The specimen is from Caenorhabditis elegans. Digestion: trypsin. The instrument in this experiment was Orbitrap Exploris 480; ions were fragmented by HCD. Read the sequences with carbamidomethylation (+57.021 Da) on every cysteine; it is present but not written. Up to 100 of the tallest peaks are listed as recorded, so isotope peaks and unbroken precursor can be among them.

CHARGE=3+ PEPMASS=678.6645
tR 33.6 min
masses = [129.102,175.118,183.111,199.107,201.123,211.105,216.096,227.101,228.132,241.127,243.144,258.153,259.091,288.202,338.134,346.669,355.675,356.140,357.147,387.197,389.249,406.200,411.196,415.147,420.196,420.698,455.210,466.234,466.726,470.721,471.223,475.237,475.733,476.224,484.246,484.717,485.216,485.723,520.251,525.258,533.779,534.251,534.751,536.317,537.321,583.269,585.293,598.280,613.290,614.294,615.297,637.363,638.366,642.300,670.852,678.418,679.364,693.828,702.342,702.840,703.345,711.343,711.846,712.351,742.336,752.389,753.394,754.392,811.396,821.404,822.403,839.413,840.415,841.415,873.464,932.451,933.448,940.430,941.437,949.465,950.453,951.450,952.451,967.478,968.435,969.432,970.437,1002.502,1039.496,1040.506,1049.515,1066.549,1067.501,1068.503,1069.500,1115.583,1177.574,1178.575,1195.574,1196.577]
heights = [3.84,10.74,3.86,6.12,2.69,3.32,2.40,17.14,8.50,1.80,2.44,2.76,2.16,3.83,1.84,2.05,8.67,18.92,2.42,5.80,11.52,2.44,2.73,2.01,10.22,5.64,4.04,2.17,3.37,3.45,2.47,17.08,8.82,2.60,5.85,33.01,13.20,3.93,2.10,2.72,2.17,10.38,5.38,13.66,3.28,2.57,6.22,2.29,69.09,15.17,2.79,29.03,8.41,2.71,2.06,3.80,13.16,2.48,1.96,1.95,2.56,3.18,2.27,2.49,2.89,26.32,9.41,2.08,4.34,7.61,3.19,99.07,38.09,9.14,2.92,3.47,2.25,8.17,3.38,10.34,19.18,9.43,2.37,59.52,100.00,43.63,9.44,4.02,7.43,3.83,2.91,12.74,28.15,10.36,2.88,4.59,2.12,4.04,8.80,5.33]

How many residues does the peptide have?
Residues: 17.

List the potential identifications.
TREPEPEEVQSDTFTIR
Confidence: high
Other contenders: none close

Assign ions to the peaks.
175.12 (y1) | 288.20 (y2) | 389.25 (y3) | 536.32 (y4) | 637.36 (y5) | 752.39 (y6) | 839.41 (y7) | 967.48 (y8) | 1066.55 (y9) | 533.78 (y9++) | 711.34 (y12++) | 258.15 (b2) | 387.20 (b3) | 484.25 (b4) | 613.29 (b5) | 355.68 (b6++) | 420.20 (b7++) | 968.44 (b8) | 484.72 (b8++) | 1067.50 (b9) | 534.25 (b9++) | 598.28 (b10++) | 821.40 (y7-H2O) | 949.47 (y8-H2O) | 950.45 (y8-NH3) | 475.24 (y8-H2O++) | 1049.52 (y9-NH3) | 525.26 (y9-NH3++) | 1177.57 (y10-H2O) | 1178.58 (y10-NH3) | 702.34 (y12-H2O++) | 241.13 (b2-NH3) | 466.23 (b4-H2O) | 346.67 (b6-H2O++) | 411.20 (b7-H2O++) | 585.29 (a5) | 940.43 (a8) | 1039.50 (a9) | 199.11 (int(EP-CO)) | 216.10 (int(QS)) | 227.10 (int(EP)) | 228.13 (int(VQ)) | 259.09 (int(EE)) | 338.13 (int(EPE-H2O)) | 356.14 (int(EPE)) | 455.21 (int(PEEV)) | 583.27 (int(PEEVQ)) | 357.15 (int(EPE) isotope) | 420.70 (b7++ isotope) | 485.22 (b8++ isotope) | 485.72 (b8++ 2nd isotope) | 534.75 (b9++ isotope) | 537.32 (y4 isotope) | 614.29 (b5 isotope) | 615.30 (b5 2nd isotope) | 638.37 (y5 isotope) | 702.84 (y12-H2O++ isotope) | 703.35 (y12-H2O++ 2nd isotope) | 711.85 (y12++ isotope) | 712.35 (y12++ 2nd isotope) | 753.39 (y6 isotope) | 754.39 (y6 2nd isotope) | 822.40 (y7-H2O isotope) | 840.42 (y7 isotope) | 841.42 (y7 2nd isotope) | 941.44 (a8 isotope) | 951.45 (y8-NH3 isotope) | 952.45 (y8-NH3 2nd isotope) | 969.43 (b8 isotope) | 970.44 (b8 2nd isotope) | 1040.51 (a9 isotope) | 1068.50 (b9 isotope) | 1069.50 (b9 2nd isotope)

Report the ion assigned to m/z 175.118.
The peak at m/z 175.118 is y1: the last residue (R), charge 1+.

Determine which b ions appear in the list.
b2, b3, b4, b5, b6, b7, b8, b9 and b10.

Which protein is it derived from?
Zygote defective protein 9 (zyg-9, G5EEM5), residues 903 to 919.